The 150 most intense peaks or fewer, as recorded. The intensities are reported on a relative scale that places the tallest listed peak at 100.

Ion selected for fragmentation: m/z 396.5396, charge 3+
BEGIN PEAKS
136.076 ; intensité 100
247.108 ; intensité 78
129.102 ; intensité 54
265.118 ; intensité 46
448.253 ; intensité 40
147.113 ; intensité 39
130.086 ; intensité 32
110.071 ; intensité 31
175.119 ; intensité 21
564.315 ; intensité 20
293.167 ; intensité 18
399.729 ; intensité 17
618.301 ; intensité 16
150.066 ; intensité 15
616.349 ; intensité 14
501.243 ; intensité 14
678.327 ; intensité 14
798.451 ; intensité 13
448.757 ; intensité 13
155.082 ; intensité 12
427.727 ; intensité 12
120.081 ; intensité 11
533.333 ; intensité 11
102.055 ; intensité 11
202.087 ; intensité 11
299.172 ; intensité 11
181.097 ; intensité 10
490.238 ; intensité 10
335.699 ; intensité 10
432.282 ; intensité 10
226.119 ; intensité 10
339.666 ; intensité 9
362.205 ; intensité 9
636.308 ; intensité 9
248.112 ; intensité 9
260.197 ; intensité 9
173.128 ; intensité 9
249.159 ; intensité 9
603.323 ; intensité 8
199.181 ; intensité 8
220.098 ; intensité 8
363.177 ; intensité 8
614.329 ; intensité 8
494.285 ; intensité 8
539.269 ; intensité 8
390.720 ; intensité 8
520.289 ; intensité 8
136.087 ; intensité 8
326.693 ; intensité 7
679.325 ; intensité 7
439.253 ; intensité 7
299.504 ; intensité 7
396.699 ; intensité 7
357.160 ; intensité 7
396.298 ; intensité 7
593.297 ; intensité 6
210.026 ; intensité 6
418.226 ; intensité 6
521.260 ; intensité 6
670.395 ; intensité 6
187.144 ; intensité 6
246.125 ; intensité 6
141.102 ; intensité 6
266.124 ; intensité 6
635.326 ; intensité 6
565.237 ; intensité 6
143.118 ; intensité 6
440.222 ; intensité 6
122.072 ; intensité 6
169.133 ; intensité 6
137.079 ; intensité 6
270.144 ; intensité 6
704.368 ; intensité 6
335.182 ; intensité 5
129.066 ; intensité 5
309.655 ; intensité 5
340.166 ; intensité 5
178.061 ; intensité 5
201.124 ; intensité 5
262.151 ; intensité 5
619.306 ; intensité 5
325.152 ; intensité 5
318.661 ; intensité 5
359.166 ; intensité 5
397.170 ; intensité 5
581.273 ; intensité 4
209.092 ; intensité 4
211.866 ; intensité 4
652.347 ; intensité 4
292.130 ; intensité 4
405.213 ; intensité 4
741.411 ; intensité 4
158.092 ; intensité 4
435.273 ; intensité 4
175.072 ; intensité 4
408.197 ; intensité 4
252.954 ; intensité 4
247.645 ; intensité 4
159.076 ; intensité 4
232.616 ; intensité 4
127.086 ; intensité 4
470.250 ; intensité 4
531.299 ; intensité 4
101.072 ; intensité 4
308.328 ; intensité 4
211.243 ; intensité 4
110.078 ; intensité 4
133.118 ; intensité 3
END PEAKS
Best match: EYPGAHTATIK
Match confidence: firm, 99%
Other contenders: none
PTMs: none
Formula: C53H82N14O17
Calculated mass: 1186.5982 Da
Precursor error: -1.1 ppm
Intensity explained: 45%
Precursor neutral mass: 1186.597 Da
Stretches of unproven order: E1-Y2, G4-A5, A8-T9
Fragment annotation: y1 +K = 147.113, y2 +I = 260.197, y4 +AT = 432.282, y5 +T = 533.333, y6 +H = 670.395, y6(2+) = 335.699, y8 +GA = 798.451, y8(2+) = 399.729, y9(2+) +P = 448.253, y9(3+) = 299.172, b10(2+) = 521.260, y1-H2O = 129.102, y1-NH3 = 130.086, y6-H2O(2+) = 326.693, y7-H2O(2+) = 362.205, y8-H2O(2+) = 390.720, y9-H2O(2+) = 439.253, a1 = 102.055, a2 = 265.118, internal-PGA = 226.119, internal-GAH = 266.124, internal-PGAH = 363.177, imm(H) = 110.071, imm(Y) = 136.076, imm(Y)+i = 137.079, y9(3+)+i = 299.504, y9(2+)+i = 448.757

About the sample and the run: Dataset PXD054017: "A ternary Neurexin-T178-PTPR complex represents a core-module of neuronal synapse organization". Organisms in this study: Mus musculus and Rattus norvegicus. Proteins were subjected to digestion with trypsin.